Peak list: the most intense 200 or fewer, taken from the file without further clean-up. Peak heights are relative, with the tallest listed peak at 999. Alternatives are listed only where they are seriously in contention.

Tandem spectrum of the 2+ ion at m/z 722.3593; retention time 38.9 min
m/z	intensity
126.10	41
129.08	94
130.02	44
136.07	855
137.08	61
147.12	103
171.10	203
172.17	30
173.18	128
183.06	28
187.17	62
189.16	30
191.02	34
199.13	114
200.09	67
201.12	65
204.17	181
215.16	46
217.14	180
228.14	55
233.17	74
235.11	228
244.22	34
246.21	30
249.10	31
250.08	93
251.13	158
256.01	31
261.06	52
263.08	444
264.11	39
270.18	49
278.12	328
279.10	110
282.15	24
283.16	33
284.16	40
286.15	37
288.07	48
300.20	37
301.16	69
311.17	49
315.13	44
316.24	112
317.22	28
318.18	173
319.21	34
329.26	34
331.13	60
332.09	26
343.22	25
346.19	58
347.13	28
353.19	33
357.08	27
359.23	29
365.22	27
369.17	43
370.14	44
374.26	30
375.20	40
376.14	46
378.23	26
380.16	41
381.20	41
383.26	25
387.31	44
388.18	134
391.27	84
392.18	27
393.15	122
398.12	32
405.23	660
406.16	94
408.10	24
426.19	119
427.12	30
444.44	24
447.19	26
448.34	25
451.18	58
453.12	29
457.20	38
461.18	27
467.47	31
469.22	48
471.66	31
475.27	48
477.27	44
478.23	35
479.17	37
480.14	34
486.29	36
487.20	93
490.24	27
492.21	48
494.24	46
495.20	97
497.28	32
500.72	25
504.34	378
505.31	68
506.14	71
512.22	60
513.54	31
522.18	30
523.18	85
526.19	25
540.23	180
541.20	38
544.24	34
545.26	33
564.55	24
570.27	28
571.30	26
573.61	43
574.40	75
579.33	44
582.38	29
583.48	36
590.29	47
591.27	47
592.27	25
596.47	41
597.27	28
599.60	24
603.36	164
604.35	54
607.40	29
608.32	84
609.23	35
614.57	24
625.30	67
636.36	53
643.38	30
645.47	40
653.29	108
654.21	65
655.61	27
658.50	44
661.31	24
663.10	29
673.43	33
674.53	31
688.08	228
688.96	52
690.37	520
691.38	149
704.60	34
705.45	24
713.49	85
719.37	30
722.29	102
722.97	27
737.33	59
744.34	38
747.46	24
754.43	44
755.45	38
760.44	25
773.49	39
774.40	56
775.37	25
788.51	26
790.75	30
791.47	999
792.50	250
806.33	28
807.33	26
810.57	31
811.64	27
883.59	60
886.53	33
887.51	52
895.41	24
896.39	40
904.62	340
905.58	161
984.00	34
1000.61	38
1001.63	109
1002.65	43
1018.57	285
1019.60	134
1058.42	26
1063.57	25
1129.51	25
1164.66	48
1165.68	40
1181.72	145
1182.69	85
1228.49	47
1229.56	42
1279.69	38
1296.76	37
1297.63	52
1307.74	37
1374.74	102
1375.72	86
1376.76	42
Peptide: FDYNLTSVVSNGK
Posterior probability: 99%
Mods: none | Molecular formula: C64H98N16O22 | Calculated mass: 1442.7042 Da | Precursor mass error: -0.1 ppm | Bond coverage: 12 of 12 | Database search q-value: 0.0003 | Organism: Ruminiclostridium cellulolyticum | Observed mass: 1442.704 Da | Stretches of unproven order: none
Annotation:
* 147.12 = y1
* 204.17 = y2
* 318.18 = y3
* 405.23 = y4
* 504.34 = y5
* 603.36 = y6
* 690.37 = y7
* 791.47 = y8
* 904.62 = y9
* 1018.57 = y10
* 1181.72 = y11
* 1296.76 = y12
* 263.08 = b2
* 426.19 = b3
* 540.23 = b4
* 653.29 = b5
* 754.43 = b6
* 1297.63 = b12
* 129.08 = y1-H2O
* 187.17 = y2-NH3
* 300.20 = y3-H2O
* 301.16 = y3-NH3
* 388.18 = y4-NH3
* 486.29 = y5-H2O
* 487.20 = y5-NH3
* 774.40 = y8-NH3
* 886.53 = y9-H2O
* 887.51 = y9-NH3
* 1000.61 = y10-H2O
* 1001.63 = y10-NH3
* 1164.66 = y11-NH3
* 522.18 = b4-H2O
* 523.18 = b4-NH3
* 636.36 = b5-NH3
* 737.33 = b6-NH3
* 235.11 = a2
* 512.22 = a4
* 625.30 = a5
* 713.49 = prec-H2O++
* 136.07 = immonium Y
* 406.16 = y4 13C
* 427.12 = b3 13C
* 505.31 = y5 13C
* 541.20 = b4 13C
* 604.35 = y6 13C
* 691.38 = y7 13C
* 775.37 = y8-NH3 13C
* 792.50 = y8 13C
* 905.58 = y9 13C
* 1002.65 = y10-NH3 13C
* 1019.60 = y10 13C
* 1165.68 = y11-NH3 13C
* 1182.69 = y11 13C

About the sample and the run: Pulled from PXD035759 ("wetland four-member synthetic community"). The sample was digested using trypsin. Recorded with HCD fragmentation (instrument: LTQ Orbitrap Elite). The fragment scans are low resolution (about ±0.5 m/z).